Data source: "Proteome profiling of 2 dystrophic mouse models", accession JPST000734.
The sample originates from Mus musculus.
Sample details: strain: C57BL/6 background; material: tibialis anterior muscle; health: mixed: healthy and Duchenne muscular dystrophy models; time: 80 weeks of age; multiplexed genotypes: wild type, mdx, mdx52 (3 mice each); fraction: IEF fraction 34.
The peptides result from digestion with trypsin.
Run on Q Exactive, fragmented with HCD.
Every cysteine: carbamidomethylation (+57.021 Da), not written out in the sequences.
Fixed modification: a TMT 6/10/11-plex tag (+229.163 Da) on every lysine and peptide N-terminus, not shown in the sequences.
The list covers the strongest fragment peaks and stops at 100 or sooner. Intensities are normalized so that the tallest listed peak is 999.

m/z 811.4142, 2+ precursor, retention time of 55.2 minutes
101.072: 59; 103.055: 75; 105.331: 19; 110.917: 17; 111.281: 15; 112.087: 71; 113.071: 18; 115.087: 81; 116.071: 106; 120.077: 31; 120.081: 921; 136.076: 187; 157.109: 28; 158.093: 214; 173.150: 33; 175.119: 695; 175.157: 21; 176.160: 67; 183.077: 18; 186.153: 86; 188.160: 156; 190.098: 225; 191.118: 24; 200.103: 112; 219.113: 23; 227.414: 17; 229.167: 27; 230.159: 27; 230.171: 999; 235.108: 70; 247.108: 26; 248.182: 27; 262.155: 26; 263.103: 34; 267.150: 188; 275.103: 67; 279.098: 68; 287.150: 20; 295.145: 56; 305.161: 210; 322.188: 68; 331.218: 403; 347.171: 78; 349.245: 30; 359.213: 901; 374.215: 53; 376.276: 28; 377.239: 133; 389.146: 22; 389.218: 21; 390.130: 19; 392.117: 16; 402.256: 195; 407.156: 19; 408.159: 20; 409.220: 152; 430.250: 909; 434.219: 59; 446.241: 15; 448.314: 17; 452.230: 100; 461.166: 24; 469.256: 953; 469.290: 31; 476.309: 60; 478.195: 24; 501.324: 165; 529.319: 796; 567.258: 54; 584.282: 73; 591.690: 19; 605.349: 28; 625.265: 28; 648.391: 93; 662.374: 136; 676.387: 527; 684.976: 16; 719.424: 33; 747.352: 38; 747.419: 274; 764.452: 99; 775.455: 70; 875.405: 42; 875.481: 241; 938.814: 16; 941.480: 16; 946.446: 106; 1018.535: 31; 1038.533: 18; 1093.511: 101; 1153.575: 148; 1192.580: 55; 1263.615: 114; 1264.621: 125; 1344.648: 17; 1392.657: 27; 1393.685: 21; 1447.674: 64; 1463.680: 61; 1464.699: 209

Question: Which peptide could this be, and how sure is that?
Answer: EAVFAQYDFFR [confident, 99%]

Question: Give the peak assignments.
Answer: 230.171 cleaved tag | 469.256 y_3 | 120.081 imm. F | 430.250 b_2 | 359.213 b_1 | 529.319 b_3 | 175.119 y_1 | 676.387 b_4 | 331.218 a_1 | 747.419 b_5 | 875.481 b_6 | 158.093 y_1-NH3 | 305.161 y_2-NH3 | 402.256 a_2 | 267.150 internal FF-CO | 136.076 imm. Y | 501.324 a_3 | 1153.575 b_8 | 1264.621 y_10 isotope | 1263.615 y_10 | 200.103 internal AQ | 946.446 y_7 | 1093.511 y_8 | 452.230 y_3-NH3 | 648.391 a_4 | 347.171 internal FAQ | 584.282 y_4 | 112.087 imm. R-NH3 | 235.108 internal DF-CO | 322.188 y_2 | 279.098 internal YD | 101.072 imm. Q | 295.145 internal FF | 1192.580 y_9 | 567.258 y_4-NH3 | 875.405 y_6 | 747.352 y_5 | 263.103 internal DF | 719.424 a_5 | 157.109 y_1-H2O | 478.195 internal AQYD | 191.118 internal FA-CO | 219.113 internal FA | 389.218 internal AVFA | 407.156 internal QYD | 446.241 internal VFAQ

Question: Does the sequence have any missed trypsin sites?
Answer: Missed cleavages: none.

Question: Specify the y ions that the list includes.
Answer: y1, y2, y3, y4, y5, y6, y7, y8, y9 and y10.

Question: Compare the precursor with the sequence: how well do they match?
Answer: The mass error is -0.1 ppm, as the calculated m/z is 811.4142.

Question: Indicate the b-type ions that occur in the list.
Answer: b1, b2, b3, b4, b5, b6 and b8.